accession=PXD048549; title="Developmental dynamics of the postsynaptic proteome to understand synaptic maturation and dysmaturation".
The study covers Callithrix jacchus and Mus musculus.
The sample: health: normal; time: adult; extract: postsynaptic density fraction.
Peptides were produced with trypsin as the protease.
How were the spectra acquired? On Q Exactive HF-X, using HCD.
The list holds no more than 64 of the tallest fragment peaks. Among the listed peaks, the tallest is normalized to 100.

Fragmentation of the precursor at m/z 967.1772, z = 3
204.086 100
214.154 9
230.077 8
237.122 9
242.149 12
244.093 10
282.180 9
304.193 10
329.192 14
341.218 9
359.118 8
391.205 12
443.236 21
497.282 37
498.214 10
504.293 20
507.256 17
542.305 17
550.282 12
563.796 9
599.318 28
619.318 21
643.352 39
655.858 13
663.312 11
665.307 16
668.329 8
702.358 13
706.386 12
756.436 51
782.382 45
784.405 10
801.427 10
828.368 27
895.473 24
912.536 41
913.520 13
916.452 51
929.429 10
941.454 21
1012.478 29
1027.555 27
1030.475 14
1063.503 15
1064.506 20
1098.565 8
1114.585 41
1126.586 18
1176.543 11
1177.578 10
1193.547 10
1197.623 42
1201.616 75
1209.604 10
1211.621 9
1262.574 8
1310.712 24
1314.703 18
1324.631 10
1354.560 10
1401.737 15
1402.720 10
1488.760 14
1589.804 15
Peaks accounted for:
m/z 1201.616: y12
m/z 916.452: b8
m/z 756.436: y7
m/z 1197.623: b11
m/z 1114.585: y11
m/z 912.536: y9
m/z 643.352: y6
m/z 599.318: b11++
m/z 1027.555: y10
m/z 1310.712: b12
m/z 443.236: y4
m/z 1314.703: y13
m/z 1126.586: b10
m/z 507.256: b9++
m/z 542.305: y5
m/z 1589.804: y16
m/z 1401.737: y14
m/z 329.192: y3
m/z 1488.760: y15
m/z 702.358: b6
m/z 655.858: b12++
m/z 706.386: b13++
m/z 784.405: b7-NH3
m/z 801.427: b7
m/z 282.180: int. PLA
m/z 563.796: b10++
Potential peptides: {"YRVPADVDPLAITSSLSSDGVLTVNGPR": "high, 99%"}
PTMs: none | Elemental formula: C126H207N35O43 | Theoretical neutral mass: 2898.5087 Da | Mass error: +0.4 ppm | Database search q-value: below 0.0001 | Organism: Callithrix jacchus | Observed mass: 2898.510 Da